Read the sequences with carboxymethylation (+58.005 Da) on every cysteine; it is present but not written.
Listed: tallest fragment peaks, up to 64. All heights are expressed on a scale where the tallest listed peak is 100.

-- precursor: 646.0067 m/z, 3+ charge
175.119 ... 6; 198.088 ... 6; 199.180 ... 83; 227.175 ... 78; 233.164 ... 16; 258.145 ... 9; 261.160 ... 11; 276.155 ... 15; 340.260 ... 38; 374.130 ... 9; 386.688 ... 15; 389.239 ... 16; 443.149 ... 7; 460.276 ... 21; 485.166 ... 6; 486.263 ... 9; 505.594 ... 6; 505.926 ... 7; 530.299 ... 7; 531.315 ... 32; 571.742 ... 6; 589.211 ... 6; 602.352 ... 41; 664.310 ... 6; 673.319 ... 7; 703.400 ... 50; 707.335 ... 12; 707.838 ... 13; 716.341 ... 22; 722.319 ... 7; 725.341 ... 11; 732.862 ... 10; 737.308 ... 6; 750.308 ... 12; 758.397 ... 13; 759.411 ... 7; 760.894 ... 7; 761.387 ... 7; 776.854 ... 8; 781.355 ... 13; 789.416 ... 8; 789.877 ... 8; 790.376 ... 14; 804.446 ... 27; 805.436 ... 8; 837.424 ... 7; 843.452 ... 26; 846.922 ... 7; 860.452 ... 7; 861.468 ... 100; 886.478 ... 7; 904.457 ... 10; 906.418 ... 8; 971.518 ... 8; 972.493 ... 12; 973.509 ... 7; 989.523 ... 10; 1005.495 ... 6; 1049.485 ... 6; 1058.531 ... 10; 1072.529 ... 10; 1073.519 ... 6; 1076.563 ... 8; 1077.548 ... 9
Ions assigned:
* 276.16 = y2
* 389.24 = y3
* 460.28 = y4
* 531.32 = y5
* 602.35 = y6
* 703.40 = y7
* 804.45 = y8
* 861.47 = y9
* 989.52 = y10
* 1076.56 = y11
* 725.34 = y15^2
* 227.18 = b2
* 340.26 = b3
* 860.45 = b8
* 258.15 = y2-H2O
* 843.45 = y9-H2O
* 971.52 = y10-H2O
* 972.49 = y10-NH3
* 486.26 = y10-H2O^2
* 673.32 = y14-NH3^2
* 716.34 = y15-H2O^2
* 789.88 = y16-H2O^2
* 199.18 = a2
* 233.16 = int(LF-CO)
* 261.16 = int(LF)
* 374.13 = int(SDGN)
* 790.38 = y16-H2O^2 M+1
Top candidate: LLLFSDGNSQGTTAAAIEK - 99%
Molecular formula: C84H138N22O30; Theoretical neutral mass: 1934.9949 Da; Precursor error: +1.7 ppm; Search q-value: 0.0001; Measured neutral mass: 1934.998 Da; Stretches of unproven order: S5-N8, E18-K19

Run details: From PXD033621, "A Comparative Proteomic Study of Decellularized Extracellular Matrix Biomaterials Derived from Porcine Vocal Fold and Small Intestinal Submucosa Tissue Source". The sample was obtained from Sus scrofa. The proteins were cleaved with trypsin. Instrument | Orbitrap Fusion.